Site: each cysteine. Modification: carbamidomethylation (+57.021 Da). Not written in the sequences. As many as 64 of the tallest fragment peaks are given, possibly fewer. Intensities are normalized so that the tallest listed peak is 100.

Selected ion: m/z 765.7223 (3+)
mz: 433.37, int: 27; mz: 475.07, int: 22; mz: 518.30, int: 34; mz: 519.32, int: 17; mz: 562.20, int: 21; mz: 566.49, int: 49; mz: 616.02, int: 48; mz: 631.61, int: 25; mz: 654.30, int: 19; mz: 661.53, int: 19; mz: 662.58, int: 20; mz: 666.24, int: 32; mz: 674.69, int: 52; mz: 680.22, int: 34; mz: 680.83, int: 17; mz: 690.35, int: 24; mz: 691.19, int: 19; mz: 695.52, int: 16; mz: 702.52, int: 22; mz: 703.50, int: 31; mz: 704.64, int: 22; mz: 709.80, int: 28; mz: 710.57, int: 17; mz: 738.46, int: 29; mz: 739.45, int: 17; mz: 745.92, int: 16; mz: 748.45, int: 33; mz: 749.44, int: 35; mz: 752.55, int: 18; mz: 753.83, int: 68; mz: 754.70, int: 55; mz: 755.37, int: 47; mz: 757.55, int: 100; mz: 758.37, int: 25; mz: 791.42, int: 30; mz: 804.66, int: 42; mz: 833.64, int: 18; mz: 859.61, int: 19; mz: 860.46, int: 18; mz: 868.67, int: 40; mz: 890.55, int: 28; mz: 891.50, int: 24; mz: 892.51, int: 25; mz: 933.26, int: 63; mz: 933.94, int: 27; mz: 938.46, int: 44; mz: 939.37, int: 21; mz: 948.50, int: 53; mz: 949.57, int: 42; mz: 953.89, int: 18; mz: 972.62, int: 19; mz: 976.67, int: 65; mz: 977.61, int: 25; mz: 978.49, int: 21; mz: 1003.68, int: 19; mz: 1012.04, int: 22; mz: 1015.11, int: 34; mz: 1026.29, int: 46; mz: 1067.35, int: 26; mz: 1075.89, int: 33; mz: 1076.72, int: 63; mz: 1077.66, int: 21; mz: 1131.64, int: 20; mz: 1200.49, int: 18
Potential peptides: {"IHPDEGPLIGGNFGPYIQSQR": "fairly high"}
Mods: none
Molecular formula: C103H155N29O31
Mass error: +0.3 ppm
Share of listed intensity explained: 12%
Bond coverage: 6 of 20
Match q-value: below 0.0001
Precursor neutral mass: 2294.145 Da
Peak labels:
  518.30 y4
  662.58 y12++
  674.69 b13++
  859.61 b8
  948.50 y8
  953.89 b18++
  972.62 b9
  1200.49 b12

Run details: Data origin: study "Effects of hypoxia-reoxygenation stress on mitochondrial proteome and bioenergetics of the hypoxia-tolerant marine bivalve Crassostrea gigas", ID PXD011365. Species of origin: Magallana gigas. Sample conditions: material: gill mitochondria; extract: phosphoprotein-enriched mitochondrial proteins. enzyme=trypsin. Low-resolution MS/MS; allow 0.5 m/z on fragment masses.